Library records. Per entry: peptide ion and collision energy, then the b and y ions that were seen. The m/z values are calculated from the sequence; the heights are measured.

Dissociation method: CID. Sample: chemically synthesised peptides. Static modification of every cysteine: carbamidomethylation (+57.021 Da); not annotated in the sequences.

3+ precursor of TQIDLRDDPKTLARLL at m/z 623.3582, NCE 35
201.147	1	y(3)^2+
230.114	2	b(2)
245.186	1	y(2)
293.208	1	y(5)^2+
343.198	1	b(3)
401.287	1	y(3)
407.779	4	y(7)^2+
456.305	100	y(8)^2+
458.225	1	b(4)
472.324	4	y(4)
479.235	1	b(8)^2+
513.819	2	y(9)^2+
571.309	1	b(5)
571.332	1	y(10)^2+
585.408	11	y(5)
591.809	2	b(10)^2+
642.333	2	b(11)^2+
649.383	1	y(11)^2+
686.456	31	y(6)
698.875	1	b(12)^2+
705.925	5	y(12)^2+
727.410	1	b(6)
734.394	1	b(13)^2+
763.438	3	y(13)^2+
812.444	1	b(14)^2+
814.551	1	y(7)
819.981	11	y(14)^2+
842.437	2	b(7)
868.986	2	b(15)^2+
884.010	1	y(15)^2+
911.604	2	y(8)
957.464	89	b(8)
1026.631	1	y(9)
1054.516	1	b(9)
1141.658	1	y(10)
1182.611	1	b(10)

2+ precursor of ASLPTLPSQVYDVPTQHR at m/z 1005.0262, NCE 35
312.178	2	y(2)
369.213	1	b(4)
440.236	1	y(3)
470.261	1	b(5)
541.284	1	y(4)
583.345	5	b(6)
638.337	56	y(5)
665.331	1	y(11)^2+
680.398	1	b(7)
713.857	14	y(12)^2+
737.405	36	y(6)
767.430	1	b(8)
770.399	8	y(13)^2+
820.923	1	y(14)^2+
852.432	9	y(7)
869.450	73	y(15)^2+
895.488	1	b(9)
917.970	1	b(17)^2+
925.992	13	y(16)^2+
969.508	2	y(17)^2+
994.557	2	b(10)
1015.496	14	y(8)
1114.564	8	y(9)
1157.620	1	b(11)
1242.623	2	y(10)
1272.647	10	b(12)
1329.655	3	y(11)
1371.715	9	b(13)
1426.707	100	y(12)
1468.768	1	b(14)
1539.791	3	y(13)
1569.816	1	b(15)
1640.839	2	y(14)
1697.875	1	b(16)
1737.892	2	y(15)
1834.933	2	b(17)

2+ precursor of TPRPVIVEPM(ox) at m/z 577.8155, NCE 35
166.053	2	y(1)
199.108	5	b(2)
263.106	73	y(2)
276.169	1	b(5)^2+
355.209	2	b(3)
382.245	1	b(7)^2+
392.149	5	y(3)
446.766	1	b(8)^2+
452.262	1	b(4)
478.765	1	y(8)^2+
491.217	3	y(4)
495.293	4	b(9)^2+
527.292	1	y(9)^2+
551.330	2	b(5)
604.301	1	y(5)
664.414	10	b(6)
703.370	1	y(6)
763.482	21	b(7)
800.422	2	y(7)
892.525	100	b(8)
956.523	1	y(8)
989.578	1	b(9)

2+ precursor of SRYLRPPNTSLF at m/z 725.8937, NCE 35
244.140	7	b(2)
279.170	3	y(2)
366.202	2	y(3)
387.224	2	b(6)^2+
407.204	5	b(3)
466.253	1	y(8)^2+
467.250	1	y(4)
492.772	11	b(8)^2+
520.288	12	b(4)
543.296	6	b(9)^2+
581.293	1	y(5)
586.812	16	b(10)^2+
604.327	1	y(10)^2+
643.354	39	b(11)^2+
676.389	34	b(5)
678.346	5	y(6)
682.378	6	y(11)^2+
773.442	1	b(6)
775.398	100	y(7)
870.494	2	b(7)
931.500	11	y(8)
984.537	1	b(8)
1044.584	13	y(9)
1085.585	1	b(9)
1172.617	1	b(10)
1207.647	41	y(10)

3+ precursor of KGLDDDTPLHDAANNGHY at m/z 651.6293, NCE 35
186.124	1	b(2)
265.134	1	b(5)^2+
299.208	2	b(3)
319.140	10	y(2)
338.146	1	y(6)^2+
373.172	2	b(7)^2+
376.162	4	y(3)
414.235	9	b(4)
421.698	5	b(8)^2+
431.178	3	y(8)^2+
478.240	3	b(9)^2+
490.204	13	y(4)
499.707	47	y(9)^2+
529.262	15	b(5)
546.770	39	b(10)^2+
556.249	10	y(10)^2+
604.247	82	y(5)
604.283	82	b(11)^2+
604.776	82	y(11)^2+
639.802	41	b(12)^2+
644.289	51	b(6)
655.300	7	y(12)^2+
675.284	29	y(6)
675.320	29	b(13)^2+
712.813	14	y(13)^2+
732.342	19	b(14)^2+
745.336	19	b(7)
746.322	42	y(7)
770.327	20	y(14)^2+
789.363	16	b(15)^2+
817.874	71	b(16)^2+
827.840	10	y(15)^2+
842.389	5	b(8)
861.349	63	y(8)
884.382	7	y(16)^2+
886.403	27	b(17)^2+
912.893	100	y(17)^2+
955.473	60	b(9)
998.407	15	y(9)
1092.532	2	b(10)
1111.492	3	y(10)
1207.559	1	b(11)
1208.544	4	y(11)
1278.596	1	b(12)
1309.592	1	y(12)
1424.619	1	y(13)

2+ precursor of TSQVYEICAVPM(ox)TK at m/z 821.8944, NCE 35
248.160	1	y(2)
317.146	1	b(3)
395.196	1	y(3)
411.696	1	y(7)^2+
416.214	3	b(4)
468.238	1	y(8)^2+
492.249	100	y(4)
532.759	1	y(9)^2+
579.277	2	b(5)
591.317	9	y(5)
614.291	1	y(10)^2+
662.354	4	y(6)
708.320	4	b(6)
727.855	3	y(12)^2+
771.371	1	y(13)^2+
821.404	1	b(7)
935.469	7	y(8)
981.435	3	b(8)
1052.472	9	b(9)
1064.511	8	y(9)
1151.540	87	b(10)
1227.575	11	y(10)
1248.593	1	b(11)
1326.643	3	y(11)
1395.628	1	b(12)
1454.702	1	y(12)
1496.676	1	b(13)

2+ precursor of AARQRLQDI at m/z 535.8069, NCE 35
214.124	1	b(4)^2+
247.129	2	y(2)
292.175	3	b(5)^2+
299.183	2	b(3)
322.690	1	y(5)^2+
348.717	2	b(6)^2+
375.187	1	y(3)
386.719	1	y(6)^2+
412.746	7	b(7)^2+
427.241	1	b(4)
464.770	1	y(7)^2+
470.260	100	b(8)^2+
488.271	1	y(4)
500.288	1	y(8)^2+
583.342	1	b(5)
644.373	1	y(5)
696.426	1	b(6)
772.431	3	y(6)
928.532	1	y(7)
939.512	1	b(8)

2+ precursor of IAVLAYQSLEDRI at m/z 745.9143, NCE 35
284.197	8	b(3)
288.203	4	y(2)
397.281	5	b(4)
403.230	10	y(3)
430.727	1	y(7)^2+
468.318	12	b(5)
512.259	1	y(8)^2+
532.273	23	y(4)
547.777	1	y(9)^2+
604.320	4	y(10)^2+
631.381	15	b(6)
645.357	15	y(5)
653.854	14	y(11)^2+
680.367	100	b(12)^2+
689.372	2	y(12)^2+
732.389	29	y(6)
759.440	14	b(7)
846.472	6	b(8)
860.447	21	y(7)
959.556	10	b(9)
1023.511	43	y(8)
1088.599	9	b(10)
1094.548	28	y(9)
1203.626	4	b(11)
1207.632	14	y(10)
1306.700	2	y(11)
1359.727	1	b(12)
1377.737	1	y(12)

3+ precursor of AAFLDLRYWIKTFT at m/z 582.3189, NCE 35
267.134	1	y(2)
290.150	7	b(3)
305.184	1	y(5)^2+
368.182	2	y(3)
394.227	5	b(7)^2+
398.224	4	y(6)^2+
403.234	5	b(4)
475.758	4	b(8)^2+
479.755	5	y(7)^2+
496.277	8	y(4)
518.261	9	b(5)
568.798	23	b(9)^2+
609.361	11	y(5)
614.348	16	y(9)^2+
625.340	3	b(10)^2+
631.345	2	b(6)
671.861	48	y(10)^2+
689.388	1	b(11)^2+
728.403	45	y(11)^2+
739.911	2	b(12)^2+
787.446	2	b(7)
795.440	7	y(6)
801.938	100	y(12)^2+
813.446	14	b(13)^2+
837.456	6	y(13)^2+
950.509	3	b(8)
958.503	3	y(7)
1114.604	1	y(8)
1136.589	1	b(9)
1249.673	1	b(10)
1625.884	1	b(13)